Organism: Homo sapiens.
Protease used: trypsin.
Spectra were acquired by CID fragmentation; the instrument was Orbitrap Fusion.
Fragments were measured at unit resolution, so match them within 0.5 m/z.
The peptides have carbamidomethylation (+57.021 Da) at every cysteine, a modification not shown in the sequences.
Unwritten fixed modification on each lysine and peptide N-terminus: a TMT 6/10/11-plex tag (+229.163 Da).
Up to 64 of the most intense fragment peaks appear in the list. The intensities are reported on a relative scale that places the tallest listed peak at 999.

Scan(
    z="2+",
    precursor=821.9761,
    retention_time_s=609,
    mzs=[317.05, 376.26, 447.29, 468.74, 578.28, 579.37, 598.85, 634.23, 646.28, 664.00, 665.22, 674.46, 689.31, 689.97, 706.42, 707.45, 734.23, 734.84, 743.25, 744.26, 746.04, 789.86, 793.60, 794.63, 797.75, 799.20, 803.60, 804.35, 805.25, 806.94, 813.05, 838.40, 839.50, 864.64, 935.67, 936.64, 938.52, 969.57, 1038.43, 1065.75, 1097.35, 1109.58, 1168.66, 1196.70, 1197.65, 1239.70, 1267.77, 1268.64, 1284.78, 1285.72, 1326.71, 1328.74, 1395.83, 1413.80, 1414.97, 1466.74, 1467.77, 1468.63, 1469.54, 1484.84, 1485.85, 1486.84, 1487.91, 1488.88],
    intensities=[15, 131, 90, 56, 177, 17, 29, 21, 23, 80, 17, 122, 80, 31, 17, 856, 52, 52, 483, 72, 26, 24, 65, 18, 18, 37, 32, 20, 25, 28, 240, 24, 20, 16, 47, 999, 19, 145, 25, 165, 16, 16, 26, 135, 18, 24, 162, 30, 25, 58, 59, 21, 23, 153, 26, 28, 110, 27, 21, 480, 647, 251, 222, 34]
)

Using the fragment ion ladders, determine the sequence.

Converting the precursor at m/z 821.9761 (2+) to neutral mass gives 1641.938 Da.

Beginning at water plus a proton (19.018), read the y ions from the C-terminus:
y1 376.26: +357.24 = K(+229.16)
y2 447.29: +71.03 = A
y3 578.28: +130.99 = M
y4 707.45: +129.17 = E
y6 969.57: +262.12 = possibly D + F, or D + M(+15.99), or M + M, or V + Y
y7 1326.71: +357.14 = K(+229.16)
The gap from the last y ion to the whole peptide (MH+) is 316.23, which corresponds to S with the terminal +229.16

We read the b series from the N-terminus, starting from a proton (1.007):
b2 674.46: +673.45 = possibly K(+229.16) + S, after taking off the terminal +229.16
b4 936.64: +262.18 = possibly D + F, or D + M(+15.99), or M + M, or V + Y
b5 1065.75: +129.11 = E
b6 1196.70: +130.95 = M
b7 1267.77: +71.07 = A
MH+ minus water minus the last b ion: 357.16 = K(+229.16)

Putting the steps together: SK[gap 262.18]EMAK. This is not a full sequence.

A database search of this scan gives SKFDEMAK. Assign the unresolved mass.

262.18 Da is FD, whose residues add up to 262.095.
Calculated mass 1641.937 Da; observed 1641.938 Da.

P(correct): 0.99
Peak labels: y1 (376.26) | y2 (447.29) | y3 (578.28) | y3 iso1 (579.37) | y7++ (664.00) | b2 (674.46) | y4-H2O (689.31) | y4 (707.45) | a3 (793.60) | b3-H2O (803.60) | prec-H2O++ (813.05) | b4 (936.64) | y6 (969.57) | b5 (1065.75) | a6 (1168.66) | b6 (1196.70) | b6 iso1 (1197.65) | a7 (1239.70) | b7 (1267.77) | b7 iso1 (1268.64) | y7 (1326.71)